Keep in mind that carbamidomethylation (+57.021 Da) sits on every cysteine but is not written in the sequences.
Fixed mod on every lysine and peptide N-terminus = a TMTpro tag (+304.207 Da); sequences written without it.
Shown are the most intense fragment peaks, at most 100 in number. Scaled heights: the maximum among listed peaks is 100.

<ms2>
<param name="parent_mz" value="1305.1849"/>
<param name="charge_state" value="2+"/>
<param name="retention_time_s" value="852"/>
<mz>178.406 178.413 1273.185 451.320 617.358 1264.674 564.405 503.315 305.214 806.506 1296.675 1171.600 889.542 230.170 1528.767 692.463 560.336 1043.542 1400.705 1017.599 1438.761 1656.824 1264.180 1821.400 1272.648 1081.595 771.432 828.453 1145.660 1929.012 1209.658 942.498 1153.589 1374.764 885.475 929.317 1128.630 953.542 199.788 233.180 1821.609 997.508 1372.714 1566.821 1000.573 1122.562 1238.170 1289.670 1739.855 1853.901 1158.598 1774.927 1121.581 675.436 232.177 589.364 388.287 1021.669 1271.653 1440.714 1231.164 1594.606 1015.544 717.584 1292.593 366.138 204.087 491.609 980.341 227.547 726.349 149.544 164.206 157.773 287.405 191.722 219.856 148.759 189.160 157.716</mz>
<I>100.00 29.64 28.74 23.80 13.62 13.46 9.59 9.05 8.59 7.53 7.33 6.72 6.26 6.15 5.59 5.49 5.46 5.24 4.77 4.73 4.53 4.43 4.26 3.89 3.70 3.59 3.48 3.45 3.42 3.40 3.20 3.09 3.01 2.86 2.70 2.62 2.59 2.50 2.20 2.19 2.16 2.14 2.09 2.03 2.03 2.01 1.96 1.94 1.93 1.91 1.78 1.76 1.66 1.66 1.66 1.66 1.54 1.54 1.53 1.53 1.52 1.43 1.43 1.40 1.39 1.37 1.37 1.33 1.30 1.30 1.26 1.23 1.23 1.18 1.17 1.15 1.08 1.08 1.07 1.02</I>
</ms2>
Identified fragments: tag ion 305.214, y1 451.320, b2 503.315, b3 560.336, y2 564.405, a4 589.364, b4 617.358, y3-NH3 675.436, y3 692.463, b6 771.432, y4 806.506, b7 828.453, b8 885.475, y5-CH4SO 889.542, b9 942.498, y5 953.542, a10 1015.544, y6-CH4SO 1017.599, b10 1043.542, y6 1081.595, y7-CH4SO 1145.660, b11-H2O 1153.589, b11 1171.600, y7 1209.658, b12 1272.648, precursor-CH4SO^2 1273.185, precursor-NH3^2 1296.675, a13 1372.714, y9-CH4SO 1374.764, b13 1400.705, y9 1438.761, b14 1528.767, y10 1566.821, b15 1656.824, b16-CH4SO 1739.855, y14-CH4SO 1774.927, b17-CH4SO 1853.901, y16-CH4SO 1929.012
Putative peptide: PTGGPGGGGTQTQQQM[Oxidation]NQLK - 0.99
Modified residues: oxidation on M16 | Formula: C96[13C]14H183N29[15N]4O37S | Monoisotopic mass: 2608.3524 Da | Precursor mass error: +1.1 ppm | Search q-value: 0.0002 | Taxon: Homo sapiens

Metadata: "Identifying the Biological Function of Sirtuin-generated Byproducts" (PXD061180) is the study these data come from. Taxon: Homo sapiens. Proteins were cut into peptides with trypsin. Instrument: Orbitrap Fusion Lumos (fragmentation by HCD).